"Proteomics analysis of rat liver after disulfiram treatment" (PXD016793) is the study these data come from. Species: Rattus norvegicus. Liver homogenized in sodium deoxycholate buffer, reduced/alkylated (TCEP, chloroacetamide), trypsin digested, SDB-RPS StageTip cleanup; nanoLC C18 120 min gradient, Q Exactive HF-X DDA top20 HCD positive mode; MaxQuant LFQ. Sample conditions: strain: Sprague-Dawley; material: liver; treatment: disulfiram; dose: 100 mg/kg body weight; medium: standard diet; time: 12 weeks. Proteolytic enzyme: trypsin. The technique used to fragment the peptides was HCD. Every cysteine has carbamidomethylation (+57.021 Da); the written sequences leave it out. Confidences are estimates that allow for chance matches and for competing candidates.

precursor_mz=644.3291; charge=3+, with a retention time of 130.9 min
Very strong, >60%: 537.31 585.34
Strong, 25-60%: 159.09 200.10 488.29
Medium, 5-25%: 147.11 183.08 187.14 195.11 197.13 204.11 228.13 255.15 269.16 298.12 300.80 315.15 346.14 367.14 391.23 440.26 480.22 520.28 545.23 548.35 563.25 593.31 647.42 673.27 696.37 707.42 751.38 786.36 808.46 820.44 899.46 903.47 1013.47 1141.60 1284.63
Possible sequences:
1. AQFSEVQLEWQPPPFK, probability 99%
Theoretical neutral mass: 1929.9625 Da | Precursor mass error: +1.5 ppm | Protein: Thiol S-methyltransferase TMT1B (Tmt1b, Q562C4) | Position in protein: 215-230 | Species: Rattus norvegicus | Measured neutral mass: 1929.965 Da | Residues the ladder does not order: A1-Q2, F3-E5, V6-Q7, L8-Q11, P14-F15
Peak identities: y1 (147.11); y3 (391.23); y4 (488.29); y5 (585.34); y9 (1141.60); b2 (200.10); b5 (563.25); y6-17 (696.37); b2-17 (183.08); b5-18 (545.23); internal-PP (195.11); internal-VQ (228.13); internal-WQ (315.15); immonium W (159.09)